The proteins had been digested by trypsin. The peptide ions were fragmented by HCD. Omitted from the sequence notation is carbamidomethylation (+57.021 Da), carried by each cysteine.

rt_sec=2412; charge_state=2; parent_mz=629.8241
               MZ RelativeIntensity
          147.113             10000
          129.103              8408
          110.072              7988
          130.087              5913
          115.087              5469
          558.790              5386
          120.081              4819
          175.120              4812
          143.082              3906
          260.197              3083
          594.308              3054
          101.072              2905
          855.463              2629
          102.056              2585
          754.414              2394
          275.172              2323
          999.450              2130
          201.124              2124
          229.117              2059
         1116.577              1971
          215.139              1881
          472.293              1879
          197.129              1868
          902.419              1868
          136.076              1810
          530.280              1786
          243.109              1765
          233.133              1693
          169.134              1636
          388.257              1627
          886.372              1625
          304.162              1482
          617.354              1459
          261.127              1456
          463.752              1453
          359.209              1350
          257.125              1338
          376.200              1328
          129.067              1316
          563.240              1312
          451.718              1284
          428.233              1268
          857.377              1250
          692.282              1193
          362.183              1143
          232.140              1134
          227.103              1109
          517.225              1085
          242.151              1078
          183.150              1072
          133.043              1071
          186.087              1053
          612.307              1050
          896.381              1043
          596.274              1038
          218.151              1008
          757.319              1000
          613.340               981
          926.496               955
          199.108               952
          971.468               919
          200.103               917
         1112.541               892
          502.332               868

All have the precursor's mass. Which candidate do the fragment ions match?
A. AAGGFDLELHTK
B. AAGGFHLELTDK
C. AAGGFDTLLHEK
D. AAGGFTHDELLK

Select D (AAGGFTHDELLK). The b and y ions that match come to 11 for A, 11 for B, 11 for C and 16 for D.

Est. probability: 99%
Identified fragments: 101.072 = internal-AG-CO, 102.056 = Imm-E, 110.072 = Imm-H, 115.087 = a2, 120.081 = Imm-F, 129.067 = internal-AG, 129.103 = y1-H2O, 130.087 = y1-NH3, 143.082 = b2, 147.113 = y1, 186.087 = internal-AGG, 200.103 = b3, 257.125 = b4, 260.197 = y2, 428.233 = y7 2+, 530.280 = y9 2+, 558.790 = y10 2+, 594.308 = y11 2+, 617.354 = y5, 754.414 = y6, 855.463 = y7, 886.372 = b9, 971.468 = a10, 999.450 = b10, 1112.541 = b11, 1116.577 = y10